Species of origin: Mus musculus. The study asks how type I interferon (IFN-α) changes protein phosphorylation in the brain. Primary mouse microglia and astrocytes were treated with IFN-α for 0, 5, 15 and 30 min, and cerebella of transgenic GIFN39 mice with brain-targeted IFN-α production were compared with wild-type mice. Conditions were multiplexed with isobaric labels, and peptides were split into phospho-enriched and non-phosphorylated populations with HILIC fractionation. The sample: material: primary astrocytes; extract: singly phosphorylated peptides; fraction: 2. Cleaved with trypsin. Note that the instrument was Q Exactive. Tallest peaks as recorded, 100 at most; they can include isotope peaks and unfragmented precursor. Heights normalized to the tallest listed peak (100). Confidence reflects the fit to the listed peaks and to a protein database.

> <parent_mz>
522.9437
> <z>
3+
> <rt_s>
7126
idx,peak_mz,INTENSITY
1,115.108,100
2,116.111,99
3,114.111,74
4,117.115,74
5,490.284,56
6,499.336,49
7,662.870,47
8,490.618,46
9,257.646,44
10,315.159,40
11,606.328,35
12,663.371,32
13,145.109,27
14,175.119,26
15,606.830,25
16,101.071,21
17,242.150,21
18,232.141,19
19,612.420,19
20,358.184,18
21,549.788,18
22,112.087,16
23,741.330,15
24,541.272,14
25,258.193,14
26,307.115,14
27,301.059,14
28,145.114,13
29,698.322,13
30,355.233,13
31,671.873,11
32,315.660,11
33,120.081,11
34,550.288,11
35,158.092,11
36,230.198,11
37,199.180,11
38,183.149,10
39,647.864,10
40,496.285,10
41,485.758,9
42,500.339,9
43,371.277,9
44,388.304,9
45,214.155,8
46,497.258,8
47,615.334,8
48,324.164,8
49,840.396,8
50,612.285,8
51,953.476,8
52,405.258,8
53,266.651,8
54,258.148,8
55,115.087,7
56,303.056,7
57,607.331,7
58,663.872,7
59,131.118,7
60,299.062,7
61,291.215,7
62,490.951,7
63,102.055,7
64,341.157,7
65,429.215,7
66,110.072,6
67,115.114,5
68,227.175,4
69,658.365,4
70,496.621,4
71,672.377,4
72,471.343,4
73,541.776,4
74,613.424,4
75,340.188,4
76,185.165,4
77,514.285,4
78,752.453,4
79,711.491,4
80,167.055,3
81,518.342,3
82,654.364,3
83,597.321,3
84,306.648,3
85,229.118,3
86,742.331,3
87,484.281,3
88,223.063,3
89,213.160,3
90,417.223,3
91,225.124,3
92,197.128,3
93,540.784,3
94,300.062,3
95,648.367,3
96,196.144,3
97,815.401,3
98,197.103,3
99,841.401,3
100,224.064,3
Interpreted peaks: reporter (115.108); reporter (116.111); reporter (114.111); reporter (117.115); precursor-H3PO4^3 (490.284); b3 (499.336); precursor-H3PO4^3 M+1 (490.618); y5-H3PO4^2 (257.646); y6-H3PO4^2 (315.159); y11-H3PO4^2 (606.328); cleaved tag (145.109); y1 (175.119); y11-H3PO4^2 M+1 (606.830); immonium Q (101.071); LQ internal (242.150); y2 (232.141); b4 (612.420); y4-H3PO4 (358.184); y10-H3PO4^2 (549.788); immonium R-NH3 (112.087); b1 (258.193); LQL internal (355.233); y6-H3PO4^2 M+1 (315.660); y10-H3PO4^2 M+1 (550.288); y1-NH3 (158.092); a1 (230.198); b11-H3PO4^2 (647.864); y9-H3PO4^2 (485.758); b3 M+1 (500.339); b2 (371.277); LQ-CO internal (214.155); y5-H3PO4^2 M+1 (258.148); y11-H3PO4^2 M+2 (607.331); precursor-H3PO4^3 M+2 (490.951); immonium E (102.055); y8-H3PO4^2 (429.215); reporter (115.114); a3 (471.343); b4 M+1 (613.424); LV-CO internal (185.165); y5-H3PO4 (514.285); b5 (711.491); VE internal (229.118); LV internal (213.160); b11-H3PO4^2 M+1 (648.367)
ID: (+144.10)-LLQLVEDRGS(+79.97)GR
How sure: almost certain, 99%
Modifications: an iTRAQ 4-plex tag on the N-terminus and phosphorylation on S10 | Molecular formula: C60[13C]3H112N20[15N]O23P | Monoisotopic mass: 1565.8049 Da | Matched intensity: 70% | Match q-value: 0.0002 | Source protein: Probable ATP-dependent RNA helicase DDX5 (Ddx5, Q61656) | Taxon: Mus musculus | Precursor neutral mass: 1565.809 Da